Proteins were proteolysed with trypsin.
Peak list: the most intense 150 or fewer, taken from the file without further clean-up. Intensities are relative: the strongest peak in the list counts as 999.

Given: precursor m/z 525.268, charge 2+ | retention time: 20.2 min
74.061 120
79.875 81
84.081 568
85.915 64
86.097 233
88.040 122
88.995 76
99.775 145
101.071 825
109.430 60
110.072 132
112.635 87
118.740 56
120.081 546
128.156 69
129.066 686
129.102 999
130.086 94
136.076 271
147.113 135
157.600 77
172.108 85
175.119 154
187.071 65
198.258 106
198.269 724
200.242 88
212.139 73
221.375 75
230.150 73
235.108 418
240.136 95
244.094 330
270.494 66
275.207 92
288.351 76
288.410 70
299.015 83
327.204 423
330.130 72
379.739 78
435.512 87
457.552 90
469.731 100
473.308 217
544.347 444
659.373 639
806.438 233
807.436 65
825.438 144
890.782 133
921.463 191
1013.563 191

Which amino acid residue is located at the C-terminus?
Lysine (K)

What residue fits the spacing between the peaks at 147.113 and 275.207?
A residue mass of 128.095, that of lysine (K), matches the observed gap of 128.094.

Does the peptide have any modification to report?
No, there is none to report.

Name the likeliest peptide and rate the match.
- GADFDAPTKK: 99%

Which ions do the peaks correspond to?
ion	m/z
y1	147.113
y2	275.207
y4	473.308
y5	544.347
y6	659.373
y7	806.438
y8	921.463
b2	129.066
b3	244.094
y1-H2O	129.102
y1-NH3	130.086
a2	101.071
int. PTK	327.204
imm. T	74.061
imm. K-NH3	84.081
imm. D	88.040
imm. F	120.081
y7 iso1	807.436